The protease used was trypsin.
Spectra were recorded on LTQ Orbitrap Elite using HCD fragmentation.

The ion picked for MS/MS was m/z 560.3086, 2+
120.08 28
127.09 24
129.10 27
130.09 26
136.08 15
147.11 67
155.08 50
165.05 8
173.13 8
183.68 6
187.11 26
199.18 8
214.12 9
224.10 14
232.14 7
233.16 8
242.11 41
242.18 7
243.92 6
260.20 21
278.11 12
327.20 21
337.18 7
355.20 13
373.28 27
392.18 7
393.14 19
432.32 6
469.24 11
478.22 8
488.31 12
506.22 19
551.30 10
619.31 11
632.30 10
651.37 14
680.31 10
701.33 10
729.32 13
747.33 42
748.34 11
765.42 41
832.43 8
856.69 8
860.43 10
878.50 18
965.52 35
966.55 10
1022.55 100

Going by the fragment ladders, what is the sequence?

The neutral mass of the precursor (m/z 560.3086, 2+) is 1118.603 Da.

y series | from C-terminus | start H2O + H+ (19.018):
y1 147.11: +128.09 = K
y2 260.20: +113.09 = L/I
y3 373.28: +113.08 = L/I
y4 488.31: +115.03 = D
y5 651.37: +163.06 = Y
y6 765.42: +114.05 = N
y7 878.50: +113.08 = L/I
y8 965.52: +87.02 = S
y9 1022.55: +57.03 = G
Delta mass, final y ion to intact peptide (MH+): 97.06 = P

b ions: N-terminus first, starting mass one proton (1.007):
b2 155.08: +154.07 = a gap consistent with G + P
b3 242.11: +87.03 = S
b4 355.20: +113.09 = L/I
b5 469.24: +114.04 = N
b6 632.30: +163.06 = Y
b7 747.33: +115.03 = D
b8 860.43: +113.10 = L/I
From the final b ion to the full peptide (MH+, water subtracted): 241.17 = a gap consistent with K + L/I

The peptide matched here is PGSINYDLLK; its mass is calculated as 1118.597 Da. The ladders do not distinguish L from I.

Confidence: high
Explained peaks: 127.09 a2, 129.10 y1-H2O, 130.09 y1-NH3, 136.08 Imm-Y, 147.11 y1, 155.08 b2, 214.12 a3, 224.10 b3-H2O, 242.11 b3, 242.18 y2-H2O, 260.20 y2, 278.11 int(NY), 327.20 a4, 337.18 b4-H2O, 355.20 b4, 373.28 y3, 392.18 int(YDL), 393.14 int(NYD), 469.24 b5, 488.31 y4, 506.22 int(INYD), 551.30 p-H2O(2+), 632.30 b6, 651.37 y5, 729.32 b7-H2O, 747.33 b7, 765.42 y6, 860.43 b8, 878.50 y7, 965.52 y8, 1022.55 y9